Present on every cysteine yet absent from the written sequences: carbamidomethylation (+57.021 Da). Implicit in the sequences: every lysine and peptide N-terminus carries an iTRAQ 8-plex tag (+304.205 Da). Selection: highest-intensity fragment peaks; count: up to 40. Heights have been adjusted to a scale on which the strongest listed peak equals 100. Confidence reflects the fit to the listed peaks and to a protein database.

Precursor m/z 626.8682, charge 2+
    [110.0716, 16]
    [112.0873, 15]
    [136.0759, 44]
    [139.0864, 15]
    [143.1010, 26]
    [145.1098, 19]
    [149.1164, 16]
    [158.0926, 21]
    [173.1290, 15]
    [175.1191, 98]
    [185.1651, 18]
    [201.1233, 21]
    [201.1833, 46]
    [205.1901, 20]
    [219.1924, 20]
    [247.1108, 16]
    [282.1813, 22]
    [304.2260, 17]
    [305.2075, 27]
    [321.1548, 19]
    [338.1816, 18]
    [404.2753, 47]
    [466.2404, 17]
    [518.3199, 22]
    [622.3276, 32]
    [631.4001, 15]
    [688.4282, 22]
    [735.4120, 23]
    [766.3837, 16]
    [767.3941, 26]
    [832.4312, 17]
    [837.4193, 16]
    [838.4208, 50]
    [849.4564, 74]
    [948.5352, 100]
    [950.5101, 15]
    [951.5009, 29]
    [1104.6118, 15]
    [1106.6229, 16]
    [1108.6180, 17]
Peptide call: VNLGVGAYR [confident, 99%]
Formula: C49[13C]7H93N16[15N]O15 | Monoisotopic mass: 1251.7242 Da | Mass error: -1.9 ppm | Bonds covered: 7 of 8 | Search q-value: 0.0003 | From protein: aspartate transaminase (GOT1, A0A7R5UCR4) | Protein's organism: Ctenopharyngodon idella | Precursor neutral mass: 1251.722 Da
Matched peaks:
- y1, 175.1191
- y2, 338.1816
- y4, 466.2404
- y6, 622.3276
- y7, 735.4120
- y8, 849.4564
- b1, 404.2753
- b2, 518.3199
- b3, 631.4001
- b4, 688.4282
- y1-NH3, 158.0926
- y2-NH3, 321.1548
- y8-NH3, 832.4312
- R-NH3 immonium, 112.0873
- Y immonium, 136.0759

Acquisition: Proteolysis was carried out with trypsin. Tandem mass spectra were obtained on Q Exactive.